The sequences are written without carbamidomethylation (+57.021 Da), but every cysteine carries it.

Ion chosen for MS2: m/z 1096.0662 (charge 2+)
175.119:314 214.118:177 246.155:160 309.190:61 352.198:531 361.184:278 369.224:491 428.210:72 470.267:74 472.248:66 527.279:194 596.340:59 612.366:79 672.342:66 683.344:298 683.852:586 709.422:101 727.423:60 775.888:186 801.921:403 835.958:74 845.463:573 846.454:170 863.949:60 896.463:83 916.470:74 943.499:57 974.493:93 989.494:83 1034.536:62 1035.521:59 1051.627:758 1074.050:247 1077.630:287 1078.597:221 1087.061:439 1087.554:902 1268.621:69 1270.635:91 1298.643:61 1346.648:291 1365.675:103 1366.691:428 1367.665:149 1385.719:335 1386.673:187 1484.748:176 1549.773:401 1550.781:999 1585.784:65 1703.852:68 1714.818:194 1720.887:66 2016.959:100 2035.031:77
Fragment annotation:
y1	175.12
y7	845.46
y8	974.49
y14++	801.92
y17++	989.49
b2	214.12
b3	361.18
b12	1346.65
b15	1703.85
b16++	916.47
y11-NH3	1298.64
y12-NH3	1385.72
y13-NH3	1484.75
y14-NH3	1585.78
y15-NH3	1714.82
b6-H2O	672.34
p-H2O++	1087.06
p-NH3++	1087.55
First choice: VNFVETVSANREPFIQQGR (90%)
Monoisotopic mass: 2190.1182 Da
Share of listed intensity explained: 37%
Protein match: Glutamate binding protein of ABC transporter system (FRAAL5714, Q0RDX0)
Residues: 135-153
Order not fixed by the main ion series: V1-N2, V4-E5, T6-R11, P13-I15, Q17-G18

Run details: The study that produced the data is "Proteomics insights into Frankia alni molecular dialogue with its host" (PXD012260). The sample derives from Frankia alni ACN14a. Proteins were cut into peptides with trypsin. Data were collected on Q Exactive.